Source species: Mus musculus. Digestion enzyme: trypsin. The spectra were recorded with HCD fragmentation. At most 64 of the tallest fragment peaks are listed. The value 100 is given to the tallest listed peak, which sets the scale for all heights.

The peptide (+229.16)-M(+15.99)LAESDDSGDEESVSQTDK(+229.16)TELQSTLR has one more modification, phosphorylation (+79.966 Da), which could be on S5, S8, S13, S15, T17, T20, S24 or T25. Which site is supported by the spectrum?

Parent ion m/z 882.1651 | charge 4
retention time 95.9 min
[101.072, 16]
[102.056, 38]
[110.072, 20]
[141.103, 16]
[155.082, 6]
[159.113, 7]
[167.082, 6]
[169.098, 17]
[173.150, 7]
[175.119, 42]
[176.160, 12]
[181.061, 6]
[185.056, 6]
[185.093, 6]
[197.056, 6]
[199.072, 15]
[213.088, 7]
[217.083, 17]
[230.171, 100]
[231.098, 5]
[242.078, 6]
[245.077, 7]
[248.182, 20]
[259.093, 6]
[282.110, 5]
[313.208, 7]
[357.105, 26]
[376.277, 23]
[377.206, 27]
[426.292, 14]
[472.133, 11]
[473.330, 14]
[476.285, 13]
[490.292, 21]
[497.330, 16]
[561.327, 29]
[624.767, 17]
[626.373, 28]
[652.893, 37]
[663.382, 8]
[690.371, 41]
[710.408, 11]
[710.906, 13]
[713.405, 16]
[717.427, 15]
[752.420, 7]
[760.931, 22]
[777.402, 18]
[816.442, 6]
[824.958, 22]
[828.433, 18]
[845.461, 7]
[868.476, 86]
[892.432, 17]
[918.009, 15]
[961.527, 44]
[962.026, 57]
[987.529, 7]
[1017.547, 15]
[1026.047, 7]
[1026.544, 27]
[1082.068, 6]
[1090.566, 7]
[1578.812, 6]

Localized to S8: (+229.16)-M(+15.99)LAESDDS(+79.97)GDEESVSQTDK(+229.16)TELQSTLR. The observation of b5+ at 777.402 and b6+ at 892.432 is consistent with S8 and inconsistent with S5. y15++ at 961.527, y16++ at 1026.047 and y17++ at 1090.566 will fit S8 but will not fit S13. Checked against y13++ at 868.476, y14++ at 918.009 and y15++ at 961.527: S8 fits, no fit for S15.

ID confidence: confident
Marked peaks:
intact tag 230.171
y13++ 868.476
y15++ isotope 962.026
y15++ 961.527
y1+ 175.119
b4+ 690.371
immonium E 102.056
y9++ 652.893
b3+ 561.327
b4-CH4SO+ 626.373
b1+ 377.206
y11++ 760.931
y12++ 824.958
b2+ 490.292
b5+ 777.402
b6-CH4SO+ 828.433
b6+ 892.432
int. ES 217.083
b5-CH4SO+ 713.405
b3-CH4SO+ 497.330
immonium Q 101.072
y14++ 918.009
int. ES-H2O 199.072
y6+ 717.427
b2-CH4SO+ 426.292
y4+ 476.285
y10++ isotope 710.906
y10++ 710.408
y17++ 1090.566
int. DE 245.077
y16++ 1026.047
y11-NH3++ 752.420
int. TE-H2O 213.088
int. EE 259.093
y12-NH3++ 816.442
int. TE 231.098